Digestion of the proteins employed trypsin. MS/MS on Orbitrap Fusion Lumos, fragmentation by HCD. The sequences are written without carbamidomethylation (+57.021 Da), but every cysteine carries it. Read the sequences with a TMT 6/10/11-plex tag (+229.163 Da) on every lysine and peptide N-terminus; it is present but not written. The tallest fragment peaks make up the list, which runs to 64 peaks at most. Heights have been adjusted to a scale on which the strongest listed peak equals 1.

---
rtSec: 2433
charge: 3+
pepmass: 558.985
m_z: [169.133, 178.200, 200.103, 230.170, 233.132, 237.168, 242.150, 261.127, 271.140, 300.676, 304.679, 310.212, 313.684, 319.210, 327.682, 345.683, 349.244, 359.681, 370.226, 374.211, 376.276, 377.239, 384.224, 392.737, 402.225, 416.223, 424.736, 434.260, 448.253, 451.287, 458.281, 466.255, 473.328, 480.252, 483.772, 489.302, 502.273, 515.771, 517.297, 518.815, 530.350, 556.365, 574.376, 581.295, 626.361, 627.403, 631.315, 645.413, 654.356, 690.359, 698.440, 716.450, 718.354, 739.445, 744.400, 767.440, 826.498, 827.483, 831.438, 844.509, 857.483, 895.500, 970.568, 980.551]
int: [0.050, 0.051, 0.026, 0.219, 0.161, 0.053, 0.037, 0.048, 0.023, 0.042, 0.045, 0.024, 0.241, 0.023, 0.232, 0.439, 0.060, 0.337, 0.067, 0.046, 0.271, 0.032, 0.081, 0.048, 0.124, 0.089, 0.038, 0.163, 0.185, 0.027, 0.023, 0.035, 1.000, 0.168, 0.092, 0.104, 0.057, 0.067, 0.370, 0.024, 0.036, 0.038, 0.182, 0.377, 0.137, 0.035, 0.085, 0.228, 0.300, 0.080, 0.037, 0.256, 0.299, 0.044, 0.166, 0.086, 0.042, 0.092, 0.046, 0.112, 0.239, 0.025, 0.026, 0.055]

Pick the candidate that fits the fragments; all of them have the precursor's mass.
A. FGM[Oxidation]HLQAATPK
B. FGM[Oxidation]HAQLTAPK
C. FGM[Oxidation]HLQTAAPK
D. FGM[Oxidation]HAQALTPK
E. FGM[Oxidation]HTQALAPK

The answer is A, FGM[Oxidation]HLQAATPK. For the b and y ions, the match counts are 16 for A, 10 for B, 13 for C, 9 for D and 8 for E.

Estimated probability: 0.99
Annotated peaks:
ion	m/z
y1+	376.276
y2+	473.328
y2++	237.168
y3+	574.376
y4+	645.413
y5+	716.450
y6+	844.509
b1+	377.239
b2+	434.260
b3+	581.295
b4+	718.354
b4++	359.681
b5+	831.438
b5++	416.223
b6++	480.252
b7++	515.771
y3-H2O+	556.365
y4-H2O+	627.403
y5-H2O+	698.440
y6-H2O+	826.498
y6-NH3+	827.483
b3-CH4SO+	517.297
b4-CH4SO+	654.356
b5-CH4SO+	767.440
b6-CH4SO+	895.500
a1+	349.244
a4+	690.359
internal QA	200.103
internal LQ	242.150
internal QAA	271.140
internal LQAA	384.224
whole tag	230.170